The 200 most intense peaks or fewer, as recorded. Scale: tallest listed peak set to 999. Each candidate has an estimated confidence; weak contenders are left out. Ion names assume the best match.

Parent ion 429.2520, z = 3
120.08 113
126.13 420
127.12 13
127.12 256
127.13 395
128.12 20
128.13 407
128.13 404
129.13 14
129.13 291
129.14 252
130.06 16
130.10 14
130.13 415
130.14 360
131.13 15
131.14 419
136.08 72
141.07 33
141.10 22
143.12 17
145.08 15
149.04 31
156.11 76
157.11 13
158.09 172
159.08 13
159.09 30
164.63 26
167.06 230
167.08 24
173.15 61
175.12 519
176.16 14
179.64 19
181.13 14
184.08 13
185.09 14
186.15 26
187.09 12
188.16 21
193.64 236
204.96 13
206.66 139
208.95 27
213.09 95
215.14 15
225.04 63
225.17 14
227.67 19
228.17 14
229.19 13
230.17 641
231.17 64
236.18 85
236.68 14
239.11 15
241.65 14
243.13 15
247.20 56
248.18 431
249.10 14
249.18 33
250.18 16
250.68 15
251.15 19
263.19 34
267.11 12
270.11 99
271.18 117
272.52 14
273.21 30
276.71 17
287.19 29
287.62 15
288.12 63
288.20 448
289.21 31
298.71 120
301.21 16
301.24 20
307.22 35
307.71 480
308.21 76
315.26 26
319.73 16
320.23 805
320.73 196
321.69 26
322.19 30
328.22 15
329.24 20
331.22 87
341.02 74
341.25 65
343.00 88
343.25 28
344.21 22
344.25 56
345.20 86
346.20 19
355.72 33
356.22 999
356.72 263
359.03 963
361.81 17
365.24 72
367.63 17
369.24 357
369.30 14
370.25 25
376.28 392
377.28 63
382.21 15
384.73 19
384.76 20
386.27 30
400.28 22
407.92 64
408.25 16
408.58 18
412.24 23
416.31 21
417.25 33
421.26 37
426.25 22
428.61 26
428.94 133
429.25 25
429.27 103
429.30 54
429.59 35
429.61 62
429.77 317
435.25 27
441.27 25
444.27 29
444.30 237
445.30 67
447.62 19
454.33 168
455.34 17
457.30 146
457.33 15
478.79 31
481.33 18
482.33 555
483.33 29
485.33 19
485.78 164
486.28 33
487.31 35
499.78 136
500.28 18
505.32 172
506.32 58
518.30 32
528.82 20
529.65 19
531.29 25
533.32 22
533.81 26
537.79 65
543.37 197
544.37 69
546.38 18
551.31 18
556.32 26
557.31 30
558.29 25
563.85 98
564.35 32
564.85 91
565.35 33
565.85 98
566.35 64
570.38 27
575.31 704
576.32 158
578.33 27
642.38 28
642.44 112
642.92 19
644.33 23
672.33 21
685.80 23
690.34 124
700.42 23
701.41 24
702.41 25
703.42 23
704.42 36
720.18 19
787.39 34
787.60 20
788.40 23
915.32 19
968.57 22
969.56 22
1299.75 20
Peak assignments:
- b4²⁺, 356.22
- y5, 575.31
- whole tag, 230.17
- b2-NH3, 482.33
- y1, 175.12
- y2, 288.20
- reporter, 126.13
- reporter, 131.14
- reporter, 130.13
- reporter, 128.13
- reporter, 128.13
- reporter, 127.13
- reporter, 130.14
- reporter, 129.13
- b4²⁺ 13C, 356.72
- reporter, 127.12
- reporter, 129.14
- b1²⁺, 193.64
- y1-NH3, 158.09
- y5 13C, 576.32
- b7²⁺, 499.78
- y6, 690.34
- b3²⁺, 298.71
- y2-NH3, 271.18
- PN(+0.98)G internal, 270.11
- whole tag 13C, 231.17
- GTE internal, 288.12
- precursor³⁺ 13C, 429.59
- y7, 787.39
- y3, 417.25
- y4, 518.30
- y2 13C, 289.21
- b1, 386.27
- y5-H2O, 557.31
- b2-NH3 13C, 483.33
- b6²⁺, 435.25
- b8²⁺, 556.32
- y5-NH3, 558.29
- precursor³⁺, 429.25
- y7 13C, 788.40
- b6-H2O²⁺, 426.25
- y6-H2O, 672.33
- reporter, 128.12
- b5²⁺, 384.73
- b7²⁺ 13C, 500.28
- b2²⁺, 250.18
- reporter, 131.13
- reporter, 129.13
- reporter, 127.12
- y1-H2O, 157.11
Putative peptide: (+229.16)-RLPN(+0.98)GTELR
Estimated confidence: 0.99
Elemental formula: C52[13C]4H97N16[15N]O17 | Monoisotopic mass: 1284.7353 Da | Precursor error: -0.9 ppm | Bond coverage: 8 of 8 | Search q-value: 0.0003 | Taxon: Homo sapiens | Order taken from the database: none

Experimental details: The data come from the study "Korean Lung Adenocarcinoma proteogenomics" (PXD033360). The origin of the sample is Homo sapiens. Conditions of this sample: material: lung tissue; clinical group: never-smoker lung adenocarcinoma without EGFR or ALK alteration; extract: tryptic peptides, high-pH reversed-phase fraction, global proteome; fraction: 8. Proteins were cut into peptides with trypsin. Spectra were acquired by HCD fragmentation; the instrument was Q Exactive.